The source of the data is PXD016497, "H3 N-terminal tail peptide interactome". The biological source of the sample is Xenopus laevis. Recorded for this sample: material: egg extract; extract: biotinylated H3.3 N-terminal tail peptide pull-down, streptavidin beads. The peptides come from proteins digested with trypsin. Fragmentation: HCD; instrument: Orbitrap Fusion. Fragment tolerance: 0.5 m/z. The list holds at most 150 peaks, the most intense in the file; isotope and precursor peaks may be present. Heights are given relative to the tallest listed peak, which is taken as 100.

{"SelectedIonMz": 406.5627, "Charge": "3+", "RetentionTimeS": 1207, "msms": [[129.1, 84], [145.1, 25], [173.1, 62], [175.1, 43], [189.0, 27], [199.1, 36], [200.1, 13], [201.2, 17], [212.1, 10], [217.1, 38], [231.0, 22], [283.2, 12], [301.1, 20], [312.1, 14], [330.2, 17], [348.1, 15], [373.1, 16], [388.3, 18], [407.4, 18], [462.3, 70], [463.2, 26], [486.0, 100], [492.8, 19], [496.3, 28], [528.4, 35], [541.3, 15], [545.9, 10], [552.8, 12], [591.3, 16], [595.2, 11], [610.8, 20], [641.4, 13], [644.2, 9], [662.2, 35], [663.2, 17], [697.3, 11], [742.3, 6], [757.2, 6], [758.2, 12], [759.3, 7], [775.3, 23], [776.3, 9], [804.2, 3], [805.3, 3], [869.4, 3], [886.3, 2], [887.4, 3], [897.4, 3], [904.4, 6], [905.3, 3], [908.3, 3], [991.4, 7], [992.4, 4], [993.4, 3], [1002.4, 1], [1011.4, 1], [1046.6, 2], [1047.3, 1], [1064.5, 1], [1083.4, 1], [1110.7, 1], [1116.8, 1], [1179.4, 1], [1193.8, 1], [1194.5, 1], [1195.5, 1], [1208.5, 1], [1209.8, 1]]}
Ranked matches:
1. LLSELAKDNSK	99%
Formula: C52H92N14O19
Calculated monoisotopic mass: 1216.6663 Da
Explained intensity: 42%
Backbone bonds with an ion: 8 of 10
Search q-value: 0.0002
Neutral mass: 1216.666 Da
Order taken from the database: K7-D8, S10-K11
Peak annotations: y1-H2O 129.1, y3++ 175.1, y2-NH3 217.1, a2 199.1, y6 662.2, y9++ 496.3, y7 775.3, b9++ 492.8, y7++ 388.3, y3-H2O 330.2, y6 iso1 663.2, y5 591.3, y3 348.1, y10++ 552.8, y7 iso1 776.3, y6-H2O 644.2, y9 991.4, y8 904.4, y9 iso1 992.4, y8 iso1 905.3, y8-NH3 887.4, y8-H2O 886.3